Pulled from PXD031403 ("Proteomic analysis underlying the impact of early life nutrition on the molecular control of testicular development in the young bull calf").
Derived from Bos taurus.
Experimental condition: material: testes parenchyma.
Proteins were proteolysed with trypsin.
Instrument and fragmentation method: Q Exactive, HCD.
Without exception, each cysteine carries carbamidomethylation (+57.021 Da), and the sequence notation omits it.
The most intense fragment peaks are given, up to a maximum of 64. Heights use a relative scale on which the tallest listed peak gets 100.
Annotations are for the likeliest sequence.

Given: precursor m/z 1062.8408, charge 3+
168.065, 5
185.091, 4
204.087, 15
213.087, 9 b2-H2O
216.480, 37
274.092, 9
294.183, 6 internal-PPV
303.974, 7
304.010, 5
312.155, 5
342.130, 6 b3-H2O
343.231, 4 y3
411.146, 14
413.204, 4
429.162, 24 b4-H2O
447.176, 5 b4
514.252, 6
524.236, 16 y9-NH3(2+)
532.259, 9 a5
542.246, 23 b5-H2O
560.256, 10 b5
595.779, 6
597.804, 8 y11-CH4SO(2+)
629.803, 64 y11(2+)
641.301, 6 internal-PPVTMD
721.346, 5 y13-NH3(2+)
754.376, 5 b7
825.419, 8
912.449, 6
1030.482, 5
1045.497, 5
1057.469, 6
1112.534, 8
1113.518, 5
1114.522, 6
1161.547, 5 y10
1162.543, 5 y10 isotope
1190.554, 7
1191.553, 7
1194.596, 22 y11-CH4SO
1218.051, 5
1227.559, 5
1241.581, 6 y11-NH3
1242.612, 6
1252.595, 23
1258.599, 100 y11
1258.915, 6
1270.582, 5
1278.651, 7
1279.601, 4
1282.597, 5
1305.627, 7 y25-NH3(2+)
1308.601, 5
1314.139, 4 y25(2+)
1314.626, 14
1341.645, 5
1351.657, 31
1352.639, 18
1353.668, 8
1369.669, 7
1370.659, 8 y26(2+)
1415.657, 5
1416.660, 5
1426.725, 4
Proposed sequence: ETESIPPVTMDLASAEGTVPPTDQEM[+15.9949]TPVK (0.60); or something unlisted (0.40)
Precursor neutral mass: 3185.501 Da